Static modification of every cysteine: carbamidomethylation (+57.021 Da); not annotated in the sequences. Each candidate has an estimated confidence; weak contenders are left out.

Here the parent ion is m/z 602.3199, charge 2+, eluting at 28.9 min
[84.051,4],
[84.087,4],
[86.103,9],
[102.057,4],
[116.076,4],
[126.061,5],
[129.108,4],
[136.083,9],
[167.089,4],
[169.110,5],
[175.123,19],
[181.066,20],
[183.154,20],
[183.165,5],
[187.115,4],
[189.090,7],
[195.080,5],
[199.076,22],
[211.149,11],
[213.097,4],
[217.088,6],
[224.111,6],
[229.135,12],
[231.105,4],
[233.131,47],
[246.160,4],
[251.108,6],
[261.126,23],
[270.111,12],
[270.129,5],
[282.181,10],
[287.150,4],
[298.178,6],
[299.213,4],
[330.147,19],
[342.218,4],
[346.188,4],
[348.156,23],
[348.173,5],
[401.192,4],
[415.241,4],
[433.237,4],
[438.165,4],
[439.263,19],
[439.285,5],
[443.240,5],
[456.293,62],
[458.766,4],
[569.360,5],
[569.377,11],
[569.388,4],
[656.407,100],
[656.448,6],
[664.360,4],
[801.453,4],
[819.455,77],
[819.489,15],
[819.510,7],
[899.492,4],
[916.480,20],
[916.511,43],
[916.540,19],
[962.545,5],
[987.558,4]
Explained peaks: y1 +R at 175.123 | y2 +A at 246.160 | y4 +PI at 456.293 | y5 +L at 569.377 | y6 +S at 656.407 | y7 +Y at 819.489 | y8 +P at 916.511 | y8 2+ at 458.766 | y9 +A at 987.558 | b2 +ES at 217.088 | y2-NH3 at 229.135 | y3-NH3 at 342.218 | y4-NH3 at 439.263 | y7-H2O at 801.453 | y8-NH3 at 899.492 | b2-H2O at 199.076 | b3-H2O at 270.111 | a1 at 102.057 | a2 at 189.090 | internal-PY-CO at 233.131 | internal-PY at 261.126 | internal-PIA at 282.181 | internal-SLP at 298.178 | internal-PYS-H2O at 330.147 | internal-PYS at 348.156
Candidate: ESAPYSLPIAR
Chance of being right: 99%
PTMs: none
Intensity explained: 60%
Backbone bonds with an ion: 8 of 10
Source protein: 6-phosphogluconolactonase (pgl, A0AAW8XDM7)
Protein's organism: Helicobacter pylori
Observed mass: 1202.625 Da

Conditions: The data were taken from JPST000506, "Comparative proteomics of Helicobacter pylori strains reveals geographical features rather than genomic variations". Recorded for this sample: organism: Helicobacter pylori. Cleaved with trypsin.